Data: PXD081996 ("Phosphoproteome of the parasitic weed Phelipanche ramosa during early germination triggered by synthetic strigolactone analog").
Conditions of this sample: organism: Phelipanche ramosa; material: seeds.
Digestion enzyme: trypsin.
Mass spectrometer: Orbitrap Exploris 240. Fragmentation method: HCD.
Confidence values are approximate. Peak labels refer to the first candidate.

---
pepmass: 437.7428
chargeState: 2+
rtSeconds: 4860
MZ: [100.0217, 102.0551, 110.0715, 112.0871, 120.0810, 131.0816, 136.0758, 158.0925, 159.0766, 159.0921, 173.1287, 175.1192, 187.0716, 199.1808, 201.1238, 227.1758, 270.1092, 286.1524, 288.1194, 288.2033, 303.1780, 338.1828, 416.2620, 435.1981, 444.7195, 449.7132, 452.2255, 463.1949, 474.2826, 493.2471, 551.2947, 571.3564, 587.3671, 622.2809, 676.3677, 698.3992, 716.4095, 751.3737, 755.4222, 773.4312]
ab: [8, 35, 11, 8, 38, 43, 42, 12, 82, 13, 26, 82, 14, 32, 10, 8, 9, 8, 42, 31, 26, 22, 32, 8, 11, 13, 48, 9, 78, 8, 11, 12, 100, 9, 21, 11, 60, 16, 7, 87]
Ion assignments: 102.0551 is imm E; 112.0871 is imm R-NH3; 131.0816 is a2; 158.0925 is y1-NH3; 159.0766 is b2; 159.0921 is imm W; 175.1192 is y1; 187.0716 is GE internal; 270.1092 is b3-H2O; 288.1194 is b3; 288.2033 is y2; 474.2826 is y3; 587.3671 is y4; 698.3992 is y5-H2O; 716.4095 is y5; 755.4222 is y6-H2O; 773.4312 is y6
First choice: TGELWLR (prob. 95%)
PTMs: none; Formula: C40H63N11O11; Theoretical neutral mass: 873.4709 Da; Cleavages seen: 6 of 6; Stretches of unproven order: none